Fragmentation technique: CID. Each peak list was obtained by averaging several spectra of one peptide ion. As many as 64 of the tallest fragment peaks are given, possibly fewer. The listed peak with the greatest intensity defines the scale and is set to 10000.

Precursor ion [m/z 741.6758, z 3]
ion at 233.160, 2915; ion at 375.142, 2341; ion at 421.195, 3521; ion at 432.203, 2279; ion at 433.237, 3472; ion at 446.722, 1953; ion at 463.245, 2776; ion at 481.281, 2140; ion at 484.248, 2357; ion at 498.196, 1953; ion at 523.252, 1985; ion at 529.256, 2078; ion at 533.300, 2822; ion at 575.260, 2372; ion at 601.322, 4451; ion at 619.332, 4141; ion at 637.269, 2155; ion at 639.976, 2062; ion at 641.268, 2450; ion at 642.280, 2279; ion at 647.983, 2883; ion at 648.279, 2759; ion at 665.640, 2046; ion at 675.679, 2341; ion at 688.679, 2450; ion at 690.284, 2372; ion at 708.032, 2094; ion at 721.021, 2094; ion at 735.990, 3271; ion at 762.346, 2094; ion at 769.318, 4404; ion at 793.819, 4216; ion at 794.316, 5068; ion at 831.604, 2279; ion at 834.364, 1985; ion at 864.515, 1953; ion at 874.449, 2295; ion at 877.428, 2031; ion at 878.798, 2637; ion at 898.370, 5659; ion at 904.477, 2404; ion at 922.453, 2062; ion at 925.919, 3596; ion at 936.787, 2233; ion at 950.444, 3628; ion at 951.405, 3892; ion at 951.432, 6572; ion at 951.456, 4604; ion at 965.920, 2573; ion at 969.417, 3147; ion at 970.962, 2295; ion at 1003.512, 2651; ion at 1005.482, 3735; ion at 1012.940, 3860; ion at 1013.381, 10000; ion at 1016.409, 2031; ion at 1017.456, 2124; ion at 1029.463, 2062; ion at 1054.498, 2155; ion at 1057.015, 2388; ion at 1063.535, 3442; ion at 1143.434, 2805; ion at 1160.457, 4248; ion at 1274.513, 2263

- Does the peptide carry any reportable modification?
  Yes, it carries oxidation on W7.

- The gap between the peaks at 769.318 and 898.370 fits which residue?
  The two peaks differ by 129.052; this matches glutamate (E), residue mass 129.043.

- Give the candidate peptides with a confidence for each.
  VVSFVSW[Oxidation]ELFDEQSDEYK
Certainty: almost certain

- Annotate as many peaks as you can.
  * 421.195 = y3-18
* 433.237 = b4
* 498.196 = y8-18^2
* 601.322 = b6-18
* 619.332 = b6
* 637.269 = y10^2
* 641.268 = y5
* 735.990 = precursor-17^3
* 769.318 = y6
* 793.819 = y12-18^2
* 794.316 = y12-17^2
* 898.370 = y7
* 922.453 = a8
* 950.444 = b8
* 969.417 = y15^2
* 1012.940 = y16^2
* 1013.381 = y8
* 1063.535 = b9
* 1143.434 = y9-17
* 1160.457 = y9

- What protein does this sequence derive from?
  Transketolase, chloroplastic (Q7SIC9), residues 593 to 610.

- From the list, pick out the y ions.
  y5, y6, y7, y8, y9, y10, y15 and y16.

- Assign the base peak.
  The signal at m/z 1013.381 is annotated y8: the last 8 residues (DEQSDEYK), charge 1+.

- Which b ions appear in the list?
  b4, b6, b8 and b9.